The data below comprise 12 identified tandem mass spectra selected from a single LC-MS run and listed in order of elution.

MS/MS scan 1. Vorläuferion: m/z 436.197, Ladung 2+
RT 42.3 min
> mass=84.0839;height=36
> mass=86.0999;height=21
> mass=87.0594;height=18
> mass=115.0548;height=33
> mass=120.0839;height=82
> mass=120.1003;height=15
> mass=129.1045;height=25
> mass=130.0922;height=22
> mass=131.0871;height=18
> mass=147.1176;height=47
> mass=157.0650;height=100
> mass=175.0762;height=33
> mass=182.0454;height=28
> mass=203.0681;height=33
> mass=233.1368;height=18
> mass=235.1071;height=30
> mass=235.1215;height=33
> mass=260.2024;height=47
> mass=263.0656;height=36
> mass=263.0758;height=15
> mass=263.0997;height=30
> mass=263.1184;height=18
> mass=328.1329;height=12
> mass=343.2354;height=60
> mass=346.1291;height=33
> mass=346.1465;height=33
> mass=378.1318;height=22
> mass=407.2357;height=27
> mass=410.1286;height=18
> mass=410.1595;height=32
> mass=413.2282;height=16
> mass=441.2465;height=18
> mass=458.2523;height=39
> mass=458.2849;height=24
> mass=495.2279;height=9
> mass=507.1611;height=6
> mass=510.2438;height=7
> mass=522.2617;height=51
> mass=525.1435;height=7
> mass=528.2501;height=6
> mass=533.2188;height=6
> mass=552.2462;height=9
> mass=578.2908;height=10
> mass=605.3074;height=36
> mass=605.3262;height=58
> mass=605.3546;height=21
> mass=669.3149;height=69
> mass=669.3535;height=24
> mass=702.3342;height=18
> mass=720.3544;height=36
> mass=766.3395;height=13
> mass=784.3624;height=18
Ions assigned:
  260.2024 y2
  407.2357 y3
  522.2617 y4
  784.3624 y6
  203.0681 b2
  129.1045 y1-H2O
  343.2354 y3-CH4SO
  120.0839 F immonium
Sequences that fit:
* SDFDM[+15.9949]IK	0.90
Share of listed intensity explained: 23%
Source protein: Putative peptidyl-prolyl cis-trans isomerase HP_0175 (HP_0175, P56112)
Order not fixed by the main ion series: I6-K7

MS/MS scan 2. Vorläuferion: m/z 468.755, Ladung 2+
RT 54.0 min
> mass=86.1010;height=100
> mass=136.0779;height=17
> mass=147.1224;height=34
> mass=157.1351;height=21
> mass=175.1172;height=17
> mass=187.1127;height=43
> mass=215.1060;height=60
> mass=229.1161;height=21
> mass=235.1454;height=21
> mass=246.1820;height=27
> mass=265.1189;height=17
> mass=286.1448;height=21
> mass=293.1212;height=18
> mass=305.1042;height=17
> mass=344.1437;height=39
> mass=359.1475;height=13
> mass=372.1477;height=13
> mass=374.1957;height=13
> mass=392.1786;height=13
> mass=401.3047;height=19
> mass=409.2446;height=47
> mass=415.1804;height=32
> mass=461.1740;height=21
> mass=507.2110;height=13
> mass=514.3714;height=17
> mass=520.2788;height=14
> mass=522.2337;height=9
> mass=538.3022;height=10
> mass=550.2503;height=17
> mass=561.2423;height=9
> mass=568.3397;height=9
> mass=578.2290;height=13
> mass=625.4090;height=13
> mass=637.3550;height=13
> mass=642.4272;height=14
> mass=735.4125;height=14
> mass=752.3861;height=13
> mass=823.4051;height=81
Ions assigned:
  246.1820 y2
  409.2446 y3
  637.3550 y5
  752.3861 y6
  823.4051 y7
  520.2788 y4-H2O
  157.1351 a2
  344.1437 internal DVE
  392.1786 internal VEY
  415.1804 internal ADVE
  507.2110 internal DVEY
  136.0779 Y immonium
Sequences that fit:
* IADVEYVK	0.98
Share of listed intensity explained: 37%
Order not fixed by the main ion series: V4-E5, V7-K8

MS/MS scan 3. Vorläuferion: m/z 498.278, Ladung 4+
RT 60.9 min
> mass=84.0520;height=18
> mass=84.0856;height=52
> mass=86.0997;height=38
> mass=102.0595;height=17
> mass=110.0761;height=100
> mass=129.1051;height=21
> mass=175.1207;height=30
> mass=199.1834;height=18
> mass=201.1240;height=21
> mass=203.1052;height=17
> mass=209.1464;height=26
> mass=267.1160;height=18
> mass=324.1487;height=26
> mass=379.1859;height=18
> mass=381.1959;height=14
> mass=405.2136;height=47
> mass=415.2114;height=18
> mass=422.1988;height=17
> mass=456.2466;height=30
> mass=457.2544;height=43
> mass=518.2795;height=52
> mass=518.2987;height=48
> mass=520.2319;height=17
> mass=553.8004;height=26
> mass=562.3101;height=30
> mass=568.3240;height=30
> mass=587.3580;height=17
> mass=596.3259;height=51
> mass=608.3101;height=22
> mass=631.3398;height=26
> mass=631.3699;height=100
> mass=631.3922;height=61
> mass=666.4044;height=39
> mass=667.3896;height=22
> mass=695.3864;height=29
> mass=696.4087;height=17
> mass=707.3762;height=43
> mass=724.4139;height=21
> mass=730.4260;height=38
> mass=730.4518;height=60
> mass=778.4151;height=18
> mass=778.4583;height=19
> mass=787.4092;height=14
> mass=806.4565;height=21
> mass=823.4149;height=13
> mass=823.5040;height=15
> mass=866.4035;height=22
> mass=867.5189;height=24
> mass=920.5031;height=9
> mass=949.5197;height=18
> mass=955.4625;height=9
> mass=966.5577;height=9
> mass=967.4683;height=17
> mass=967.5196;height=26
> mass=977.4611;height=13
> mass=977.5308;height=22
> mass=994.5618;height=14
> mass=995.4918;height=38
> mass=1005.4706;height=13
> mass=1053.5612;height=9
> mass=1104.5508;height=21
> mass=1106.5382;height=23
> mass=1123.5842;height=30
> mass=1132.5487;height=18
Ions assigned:
  175.1207 y1
  405.2136 y3
  203.1052 y3++
  518.2987 y4
  631.3699 y5
  730.4518 y6
  867.5189 y7
  1053.5612 y9
  457.2544 b4
  724.4139 b7
  994.5618 b10
  1123.5842 b11
  562.3101 b11++
  518.2795 y9-H2O++
  608.3101 b6-NH3
  707.3762 b7-NH3
  806.4565 b8-NH3
  920.5031 b9-NH3
  977.5308 b10-NH3
  1106.5382 b11-NH3
  966.5577 a10
  86.0997 L/I immonium
Sequences that fit:
* KGDRPAVVNGEHVIITER	0.99
Share of listed intensity explained: 40%
Source protein: Fumarate reductase flavoprotein subunit (frdA, Q9ZMP0)
Order not fixed by the main ion series: K1-R4, P5-V7, V8-N9, T16-E17

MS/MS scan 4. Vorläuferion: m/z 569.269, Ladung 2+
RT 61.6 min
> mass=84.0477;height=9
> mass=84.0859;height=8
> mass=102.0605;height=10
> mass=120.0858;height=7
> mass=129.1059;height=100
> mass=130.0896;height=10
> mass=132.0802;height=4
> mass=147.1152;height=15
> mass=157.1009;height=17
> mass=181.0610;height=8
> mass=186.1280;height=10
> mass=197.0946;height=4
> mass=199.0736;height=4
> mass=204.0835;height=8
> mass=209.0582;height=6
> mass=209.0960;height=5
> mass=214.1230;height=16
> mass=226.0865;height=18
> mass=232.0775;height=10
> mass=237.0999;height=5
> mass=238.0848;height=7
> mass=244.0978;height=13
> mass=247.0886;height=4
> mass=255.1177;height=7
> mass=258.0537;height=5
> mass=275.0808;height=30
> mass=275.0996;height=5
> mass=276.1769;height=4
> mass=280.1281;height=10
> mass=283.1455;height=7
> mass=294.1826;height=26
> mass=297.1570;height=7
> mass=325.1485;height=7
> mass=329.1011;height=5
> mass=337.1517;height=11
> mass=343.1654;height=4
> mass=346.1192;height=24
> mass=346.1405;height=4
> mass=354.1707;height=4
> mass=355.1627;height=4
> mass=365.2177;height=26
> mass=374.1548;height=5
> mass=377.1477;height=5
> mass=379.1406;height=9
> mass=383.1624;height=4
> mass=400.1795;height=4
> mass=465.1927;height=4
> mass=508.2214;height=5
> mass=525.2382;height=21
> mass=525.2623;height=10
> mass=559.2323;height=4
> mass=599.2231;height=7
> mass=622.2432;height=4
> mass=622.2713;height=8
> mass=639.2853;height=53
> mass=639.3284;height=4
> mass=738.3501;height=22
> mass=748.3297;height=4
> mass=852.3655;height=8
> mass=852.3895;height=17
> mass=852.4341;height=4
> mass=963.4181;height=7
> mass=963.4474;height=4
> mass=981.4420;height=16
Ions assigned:
  147.1152 y1
  294.1826 y2
  365.2177 y3
  525.2382 y4
  639.2853 y5
  738.3501 y6
  852.3895 y7
  981.4420 y8
  400.1795 b4
  508.2214 y4-NH3
  622.2713 y5-NH3
  963.4474 y8-H2O
  383.1624 b4-NH3
  379.1406 internal C[+57.0215]AF
Sequences that fit:
* GVENVNC[+57.0215]AFK	0.99
Share of listed intensity explained: 32%
Source protein: Large ribosomal subunit protein bL25 (rplY, Q9ZJC4)
Order not fixed by the main ion series: G1-V2

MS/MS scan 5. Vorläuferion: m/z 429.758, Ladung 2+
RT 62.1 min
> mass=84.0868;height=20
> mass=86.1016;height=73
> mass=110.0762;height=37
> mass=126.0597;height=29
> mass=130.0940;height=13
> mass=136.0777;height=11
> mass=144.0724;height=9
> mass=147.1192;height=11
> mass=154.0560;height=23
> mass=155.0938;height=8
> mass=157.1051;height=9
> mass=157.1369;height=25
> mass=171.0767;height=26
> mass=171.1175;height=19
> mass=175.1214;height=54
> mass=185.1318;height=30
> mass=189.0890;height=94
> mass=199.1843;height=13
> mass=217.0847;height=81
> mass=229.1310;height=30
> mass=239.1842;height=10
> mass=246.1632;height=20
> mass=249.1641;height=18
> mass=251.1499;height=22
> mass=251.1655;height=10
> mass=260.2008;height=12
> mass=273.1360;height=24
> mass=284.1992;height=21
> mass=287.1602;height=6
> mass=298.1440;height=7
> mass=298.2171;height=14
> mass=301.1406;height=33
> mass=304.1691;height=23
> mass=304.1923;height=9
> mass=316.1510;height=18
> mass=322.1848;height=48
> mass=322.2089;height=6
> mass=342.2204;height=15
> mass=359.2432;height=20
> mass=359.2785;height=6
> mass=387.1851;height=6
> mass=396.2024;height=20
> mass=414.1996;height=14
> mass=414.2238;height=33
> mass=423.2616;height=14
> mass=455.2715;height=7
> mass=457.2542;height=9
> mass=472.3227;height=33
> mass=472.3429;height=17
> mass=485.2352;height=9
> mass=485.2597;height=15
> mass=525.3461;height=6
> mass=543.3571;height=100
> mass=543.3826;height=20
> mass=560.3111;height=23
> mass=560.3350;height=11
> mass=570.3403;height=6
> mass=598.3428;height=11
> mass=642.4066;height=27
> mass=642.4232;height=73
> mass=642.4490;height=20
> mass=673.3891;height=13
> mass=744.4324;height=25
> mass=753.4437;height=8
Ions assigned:
  175.1214 y1
  359.2432 y3
  472.3227 y4
  543.3571 y5
  642.4232 y6
  217.0847 b2
  316.1510 b3
  387.1851 b4
  229.1310 y2-NH3
  342.2204 y3-NH3
  298.1440 b3-H2O
  189.0890 a2
  284.1992 internal VAL
Sequences that fit:
* SEVALIAR	0.99
Share of listed intensity explained: 37%
Source protein: Aspartate--tRNA(Asp/Asn) ligase (aspS, A0A2T6SKF6)
Order not fixed by the main ion series: S1-E2, I6-A7

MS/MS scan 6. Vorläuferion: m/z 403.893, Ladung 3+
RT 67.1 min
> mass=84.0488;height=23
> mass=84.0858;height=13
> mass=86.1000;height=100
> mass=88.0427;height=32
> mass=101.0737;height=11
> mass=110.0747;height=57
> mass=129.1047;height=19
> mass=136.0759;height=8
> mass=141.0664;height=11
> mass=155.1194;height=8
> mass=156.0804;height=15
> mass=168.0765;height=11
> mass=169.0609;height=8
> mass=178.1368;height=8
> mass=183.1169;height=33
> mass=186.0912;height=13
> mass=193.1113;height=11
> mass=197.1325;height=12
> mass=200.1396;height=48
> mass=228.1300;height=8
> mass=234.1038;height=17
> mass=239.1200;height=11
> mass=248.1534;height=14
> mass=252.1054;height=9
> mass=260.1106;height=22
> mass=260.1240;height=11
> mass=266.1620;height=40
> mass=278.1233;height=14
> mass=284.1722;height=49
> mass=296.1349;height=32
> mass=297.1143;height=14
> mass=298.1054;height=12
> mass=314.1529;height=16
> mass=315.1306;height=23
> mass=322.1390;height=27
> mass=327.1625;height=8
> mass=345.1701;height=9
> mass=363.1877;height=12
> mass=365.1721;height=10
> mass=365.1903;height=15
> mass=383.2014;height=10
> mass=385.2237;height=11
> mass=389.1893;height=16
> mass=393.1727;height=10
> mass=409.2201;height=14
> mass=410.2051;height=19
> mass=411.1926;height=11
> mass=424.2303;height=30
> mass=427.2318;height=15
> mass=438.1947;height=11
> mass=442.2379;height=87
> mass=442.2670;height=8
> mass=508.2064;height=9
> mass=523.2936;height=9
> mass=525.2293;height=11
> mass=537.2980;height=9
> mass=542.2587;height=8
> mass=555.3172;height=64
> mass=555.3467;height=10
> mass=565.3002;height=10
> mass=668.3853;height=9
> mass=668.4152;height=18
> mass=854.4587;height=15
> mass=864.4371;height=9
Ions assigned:
  284.1722 y2
  385.2237 y3
  193.1113 y3++
  442.2379 y4
  555.3172 y5
  668.4152 y6
  854.4587 y8
  228.1300 b2
  542.2587 b5
  424.2303 y4-H2O
  525.2293 b5-NH3
  200.1396 a2
  278.1233 internal GTH-H2O
  296.1349 internal GTH
  315.1306 internal QGE
  409.2201 internal IGTH
Sequences that fit:
* NLQGEIIGTHK	0.99
Share of listed intensity explained: 36%
Source protein: tRNA-specific 2-thiouridylase MnmA (mnmA, A0A377IP22)
Order not fixed by the main ion series: N1-L2, G4-E5, H10-K11

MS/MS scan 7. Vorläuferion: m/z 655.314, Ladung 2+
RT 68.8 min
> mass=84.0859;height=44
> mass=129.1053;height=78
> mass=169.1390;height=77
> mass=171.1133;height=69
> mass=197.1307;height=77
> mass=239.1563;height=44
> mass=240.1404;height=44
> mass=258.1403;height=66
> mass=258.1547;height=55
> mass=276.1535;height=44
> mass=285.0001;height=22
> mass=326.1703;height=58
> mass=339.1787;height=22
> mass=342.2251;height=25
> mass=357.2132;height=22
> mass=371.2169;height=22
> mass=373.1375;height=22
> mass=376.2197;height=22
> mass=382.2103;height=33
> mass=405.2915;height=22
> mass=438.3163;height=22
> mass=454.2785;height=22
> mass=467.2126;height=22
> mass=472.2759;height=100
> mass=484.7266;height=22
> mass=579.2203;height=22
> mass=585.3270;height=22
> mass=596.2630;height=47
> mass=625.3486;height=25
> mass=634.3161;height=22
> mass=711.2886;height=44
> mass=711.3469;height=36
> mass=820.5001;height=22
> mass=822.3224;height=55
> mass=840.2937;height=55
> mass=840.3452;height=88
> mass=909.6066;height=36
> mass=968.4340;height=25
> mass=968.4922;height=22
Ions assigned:
  596.2630 y4
  711.2886 y5
  840.3452 y6
  968.4340 y7
  484.7266 y7++
  822.3224 y6-H2O
Sequences that fit:
* LDLKEDEYER	0.90
Share of listed intensity explained: 18%
Source protein: DNA repair protein RecN (recN, O25943)
Order not fixed by the main ion series: L1-L3, E7-R10

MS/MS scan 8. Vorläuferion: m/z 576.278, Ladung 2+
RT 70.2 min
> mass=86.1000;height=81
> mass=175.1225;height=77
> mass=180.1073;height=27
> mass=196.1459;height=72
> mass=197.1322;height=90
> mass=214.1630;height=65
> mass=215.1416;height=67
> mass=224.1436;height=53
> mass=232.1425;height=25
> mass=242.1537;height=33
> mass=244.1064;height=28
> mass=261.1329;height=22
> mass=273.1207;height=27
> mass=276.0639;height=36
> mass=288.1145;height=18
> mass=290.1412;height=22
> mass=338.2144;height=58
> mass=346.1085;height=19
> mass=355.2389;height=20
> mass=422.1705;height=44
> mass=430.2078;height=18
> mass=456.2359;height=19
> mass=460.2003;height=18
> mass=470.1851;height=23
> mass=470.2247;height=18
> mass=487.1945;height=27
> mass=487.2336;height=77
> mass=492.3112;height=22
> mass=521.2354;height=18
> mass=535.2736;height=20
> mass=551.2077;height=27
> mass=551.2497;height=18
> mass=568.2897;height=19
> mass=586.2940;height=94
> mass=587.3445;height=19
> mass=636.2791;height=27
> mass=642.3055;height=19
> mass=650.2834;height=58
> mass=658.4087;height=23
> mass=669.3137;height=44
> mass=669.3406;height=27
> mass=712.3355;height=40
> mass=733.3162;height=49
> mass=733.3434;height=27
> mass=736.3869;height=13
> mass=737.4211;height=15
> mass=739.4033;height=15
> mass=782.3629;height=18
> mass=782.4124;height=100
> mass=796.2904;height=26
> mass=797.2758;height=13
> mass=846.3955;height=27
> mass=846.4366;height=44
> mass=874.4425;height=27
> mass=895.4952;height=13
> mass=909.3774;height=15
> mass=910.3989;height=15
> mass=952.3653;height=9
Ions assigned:
  290.1412 y2
  650.2834 y6
  910.3989 y8
  733.3162 y7-CH4SO
Sequences that fit:
* QLLM[+15.9949]VGGM[+15.9949]DR	0.90
Share of listed intensity explained: 7%
Source protein: Aspartate--tRNA(Asp/Asn) ligase (aspS, P56459)
Order not fixed by the main ion series: Q1-L2, L3-M4, V5-M8, D9-R10

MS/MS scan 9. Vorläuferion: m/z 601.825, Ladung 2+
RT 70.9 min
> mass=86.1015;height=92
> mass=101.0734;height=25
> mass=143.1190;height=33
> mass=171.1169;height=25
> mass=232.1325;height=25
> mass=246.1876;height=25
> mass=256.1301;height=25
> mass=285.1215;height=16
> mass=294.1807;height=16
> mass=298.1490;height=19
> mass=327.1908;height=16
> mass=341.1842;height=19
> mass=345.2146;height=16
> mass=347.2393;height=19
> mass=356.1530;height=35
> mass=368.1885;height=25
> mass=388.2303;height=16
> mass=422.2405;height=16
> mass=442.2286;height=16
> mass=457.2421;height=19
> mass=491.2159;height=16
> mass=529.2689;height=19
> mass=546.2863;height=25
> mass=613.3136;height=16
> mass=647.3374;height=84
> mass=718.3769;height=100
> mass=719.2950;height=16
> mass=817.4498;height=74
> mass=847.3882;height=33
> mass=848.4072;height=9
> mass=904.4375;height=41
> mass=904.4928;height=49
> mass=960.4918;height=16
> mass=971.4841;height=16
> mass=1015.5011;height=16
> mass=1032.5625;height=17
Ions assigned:
  647.3374 y6
  718.3769 y7
  817.4498 y8
  904.4928 y9
  1032.5625 y10
  529.2689 y5-NH3
  1015.5011 y10-NH3
  368.1885 b4-H2O
  143.1190 a2
Sequences that fit:
* GIQSVATNSIGR	0.90
Share of listed intensity explained: 40%
Source protein: Carbamoyltransferase (AA973_00235, A0A1A9H8K9)
Order not fixed by the main ion series: G1-I2, T7-R12

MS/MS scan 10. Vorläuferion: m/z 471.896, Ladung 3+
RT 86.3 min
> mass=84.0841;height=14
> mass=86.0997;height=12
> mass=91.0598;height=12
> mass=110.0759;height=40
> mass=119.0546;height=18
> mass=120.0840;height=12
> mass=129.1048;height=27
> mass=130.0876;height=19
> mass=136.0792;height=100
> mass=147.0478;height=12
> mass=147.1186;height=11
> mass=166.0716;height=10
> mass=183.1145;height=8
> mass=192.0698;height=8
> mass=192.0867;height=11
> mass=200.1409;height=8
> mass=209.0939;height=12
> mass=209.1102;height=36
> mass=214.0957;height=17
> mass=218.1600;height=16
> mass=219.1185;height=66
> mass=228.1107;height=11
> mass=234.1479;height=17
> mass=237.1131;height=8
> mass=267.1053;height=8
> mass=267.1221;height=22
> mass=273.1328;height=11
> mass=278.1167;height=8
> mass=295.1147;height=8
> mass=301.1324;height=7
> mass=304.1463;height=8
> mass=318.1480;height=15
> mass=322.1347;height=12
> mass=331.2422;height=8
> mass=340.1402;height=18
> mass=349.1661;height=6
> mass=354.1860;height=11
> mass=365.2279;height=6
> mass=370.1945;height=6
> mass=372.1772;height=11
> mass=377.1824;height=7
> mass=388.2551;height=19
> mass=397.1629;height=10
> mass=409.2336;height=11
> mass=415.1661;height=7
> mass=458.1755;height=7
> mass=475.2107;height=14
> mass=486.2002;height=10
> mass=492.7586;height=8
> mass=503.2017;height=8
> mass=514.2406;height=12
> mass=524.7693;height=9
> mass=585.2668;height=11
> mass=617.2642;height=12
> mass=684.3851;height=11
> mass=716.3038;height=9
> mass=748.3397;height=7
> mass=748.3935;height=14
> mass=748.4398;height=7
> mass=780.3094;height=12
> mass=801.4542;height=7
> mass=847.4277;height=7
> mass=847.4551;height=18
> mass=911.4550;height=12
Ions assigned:
  388.2551 y4
  748.3935 y7
  911.4550 y8
  524.7693 y9++
  295.1147 b2
  503.2017 b4
  780.3094 b6
  130.0876 y1-NH3
  475.2107 a4
Sequences that fit:
* YMAHYNVM[+15.9949]GLAK	0.90
Share of listed intensity explained: 13%
Source protein: Enoyl-[acyl-carrier-protein] reductase [NADH] FabI (fabI, O24990)
Order not fixed by the main ion series: Y1-M2, V7-M8, G9-K12

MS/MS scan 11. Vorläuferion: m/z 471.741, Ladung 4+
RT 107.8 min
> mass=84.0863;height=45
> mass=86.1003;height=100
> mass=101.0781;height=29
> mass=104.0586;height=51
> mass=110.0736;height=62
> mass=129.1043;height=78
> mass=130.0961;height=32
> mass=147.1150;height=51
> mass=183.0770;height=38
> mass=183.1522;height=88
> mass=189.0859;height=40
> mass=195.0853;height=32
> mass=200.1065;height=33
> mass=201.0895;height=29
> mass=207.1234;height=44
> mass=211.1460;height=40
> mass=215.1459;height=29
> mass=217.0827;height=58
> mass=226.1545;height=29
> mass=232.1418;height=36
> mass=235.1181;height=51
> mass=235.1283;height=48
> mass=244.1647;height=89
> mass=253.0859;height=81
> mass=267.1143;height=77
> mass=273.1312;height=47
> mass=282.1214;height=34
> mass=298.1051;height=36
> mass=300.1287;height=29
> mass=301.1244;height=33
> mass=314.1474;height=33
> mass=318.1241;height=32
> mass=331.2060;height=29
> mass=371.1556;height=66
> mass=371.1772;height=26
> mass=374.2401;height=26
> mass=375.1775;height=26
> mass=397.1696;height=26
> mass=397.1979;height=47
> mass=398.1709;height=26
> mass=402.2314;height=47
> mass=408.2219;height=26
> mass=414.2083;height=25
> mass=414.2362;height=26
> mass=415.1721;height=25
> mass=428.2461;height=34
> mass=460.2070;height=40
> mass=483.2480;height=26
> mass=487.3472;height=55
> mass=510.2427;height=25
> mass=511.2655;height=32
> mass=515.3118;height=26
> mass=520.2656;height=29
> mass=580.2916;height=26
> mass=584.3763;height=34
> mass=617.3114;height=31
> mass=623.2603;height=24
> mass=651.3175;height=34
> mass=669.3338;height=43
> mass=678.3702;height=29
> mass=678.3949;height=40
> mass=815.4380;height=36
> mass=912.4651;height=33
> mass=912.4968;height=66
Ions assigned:
  147.1150 y1
  244.1647 y2
  402.2314 y4
  515.3118 y5
  678.3702 y6
  815.4380 y7
  408.2219 y7++
  912.4968 y8
  217.0827 b2
  318.1241 b3
  226.1545 y2-H2O
  397.1696 b4-H2O
  189.0859 a2
  414.2083 internal HYI
  511.2655 internal PHYI
  669.3338 internal PHYISA
  110.0736 H immonium
Sequences that fit:
* TDTPIMAQNPHYISAPK	0.99
Share of listed intensity explained: 27%
Source protein: NADH-quinone oxidoreductase subunit D (nuoD, O25853)
Order not fixed by the main ion series: T1-D2, P4-N9, S14-A15

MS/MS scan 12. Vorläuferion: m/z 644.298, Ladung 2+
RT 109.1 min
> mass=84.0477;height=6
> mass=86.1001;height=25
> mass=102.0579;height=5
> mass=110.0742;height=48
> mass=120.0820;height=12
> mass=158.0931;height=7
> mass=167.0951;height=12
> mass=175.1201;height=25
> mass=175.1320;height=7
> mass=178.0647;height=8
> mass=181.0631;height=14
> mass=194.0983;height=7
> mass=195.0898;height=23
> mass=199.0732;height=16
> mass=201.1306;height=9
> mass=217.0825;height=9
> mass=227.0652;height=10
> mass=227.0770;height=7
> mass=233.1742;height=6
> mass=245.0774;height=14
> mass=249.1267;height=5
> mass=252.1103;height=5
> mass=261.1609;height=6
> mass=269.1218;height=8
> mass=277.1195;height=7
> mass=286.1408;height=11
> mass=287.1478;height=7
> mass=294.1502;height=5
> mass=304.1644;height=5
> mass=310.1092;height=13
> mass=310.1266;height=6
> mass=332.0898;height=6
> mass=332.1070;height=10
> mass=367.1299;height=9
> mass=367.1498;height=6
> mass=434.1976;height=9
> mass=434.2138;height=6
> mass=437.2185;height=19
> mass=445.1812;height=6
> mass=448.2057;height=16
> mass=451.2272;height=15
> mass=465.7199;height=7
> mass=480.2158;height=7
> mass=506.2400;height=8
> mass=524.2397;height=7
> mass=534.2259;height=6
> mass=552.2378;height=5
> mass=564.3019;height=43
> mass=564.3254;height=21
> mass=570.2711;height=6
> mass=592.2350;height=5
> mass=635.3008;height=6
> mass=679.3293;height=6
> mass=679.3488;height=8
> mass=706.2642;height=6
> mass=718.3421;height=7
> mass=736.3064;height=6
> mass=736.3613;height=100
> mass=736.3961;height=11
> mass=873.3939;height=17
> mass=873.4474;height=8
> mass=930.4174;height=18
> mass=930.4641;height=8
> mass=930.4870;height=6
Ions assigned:
  175.1201 y1
  304.1644 y2
  451.2272 y3
  679.3488 y5
  736.3613 y6
  437.2185 y7++
  465.7199 y8++
  245.0774 b2
  552.2378 b5
  158.0931 y1-NH3
  434.1976 y3-NH3
  718.3421 y6-H2O
  227.0652 b2-H2O
  534.2259 b5-H2O
  217.0825 a2
  635.3008 parent-H2O++
  167.0951 internal GH-CO
  195.0898 internal GH
  252.1103 internal GHG
  261.1609 internal LF
  277.1195 internal FE
  286.1408 internal DLG
  110.0742 H immonium
  120.0820 F immonium
Sequences that fit:
* EDLGHGDLFER	0.99
Share of listed intensity explained: 49%
Source protein: Probable nicotinate-nucleotide pyrophosphorylase [carboxylating] (nadC, O25909)
Order not fixed by the main ion series: E1-D2, D7-L8

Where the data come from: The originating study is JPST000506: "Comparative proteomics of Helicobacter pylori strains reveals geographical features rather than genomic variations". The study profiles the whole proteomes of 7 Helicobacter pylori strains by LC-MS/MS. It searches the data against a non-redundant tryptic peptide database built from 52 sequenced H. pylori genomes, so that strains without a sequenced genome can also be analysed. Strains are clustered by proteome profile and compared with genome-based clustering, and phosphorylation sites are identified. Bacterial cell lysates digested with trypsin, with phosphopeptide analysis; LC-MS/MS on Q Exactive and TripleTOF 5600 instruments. The protease used was trypsin.